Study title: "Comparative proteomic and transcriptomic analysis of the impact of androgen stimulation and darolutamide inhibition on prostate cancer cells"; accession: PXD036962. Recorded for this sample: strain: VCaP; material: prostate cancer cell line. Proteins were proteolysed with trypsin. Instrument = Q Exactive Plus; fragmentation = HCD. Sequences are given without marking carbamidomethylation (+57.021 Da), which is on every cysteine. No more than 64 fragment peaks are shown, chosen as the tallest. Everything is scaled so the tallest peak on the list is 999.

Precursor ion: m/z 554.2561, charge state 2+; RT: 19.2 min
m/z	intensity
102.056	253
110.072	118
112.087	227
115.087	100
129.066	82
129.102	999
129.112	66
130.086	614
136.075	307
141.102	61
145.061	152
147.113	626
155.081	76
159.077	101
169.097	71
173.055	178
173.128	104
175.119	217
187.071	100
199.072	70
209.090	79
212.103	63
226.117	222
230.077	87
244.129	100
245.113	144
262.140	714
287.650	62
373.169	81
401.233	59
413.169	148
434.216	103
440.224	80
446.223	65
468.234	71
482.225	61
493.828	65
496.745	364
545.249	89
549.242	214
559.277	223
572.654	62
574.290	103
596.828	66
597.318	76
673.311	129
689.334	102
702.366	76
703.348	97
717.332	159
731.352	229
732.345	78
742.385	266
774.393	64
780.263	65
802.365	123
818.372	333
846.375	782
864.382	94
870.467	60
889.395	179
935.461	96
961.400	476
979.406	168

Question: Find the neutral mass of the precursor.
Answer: 1106.498 Da, found by subtracting 1.00728 from the m/z and multiplying the difference by 2.

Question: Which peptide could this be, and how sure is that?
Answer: DGGYRPAEDK (99%)

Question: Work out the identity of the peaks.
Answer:
y1-H2O: 129.102
b8: 846.375
y2: 262.140
y1: 147.113
y1-NH3: 130.086
b9: 961.400
y9 2+: 496.745
imm. Y: 136.075
imm. E: 102.056
imm. R-NH3: 112.087
y5: 559.277
b5: 549.242
b2: 173.055
b7: 717.332
a2: 145.061
int. PAED: 413.169
y2-NH3: 245.113
int. GGYR: 434.216
a7: 689.334
y2-H2O: 244.129
y8: 935.461
p-H2O 2+: 545.249
b3: 230.077
y3-H2O: 373.169
y8 2+: 468.234
int. PA: 169.097
imm. R: 129.112
int. PA-CO: 141.102

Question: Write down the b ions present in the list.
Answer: b2, b3, b5, b7, b8 and b9.

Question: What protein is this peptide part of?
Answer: E3 SUMO-protein ligase ZBED1 (ZBED1, O96006), residues 510 to 519.

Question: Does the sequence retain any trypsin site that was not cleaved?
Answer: Count: 0.

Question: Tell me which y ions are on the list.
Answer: y1, y2, y5, y8 and y9.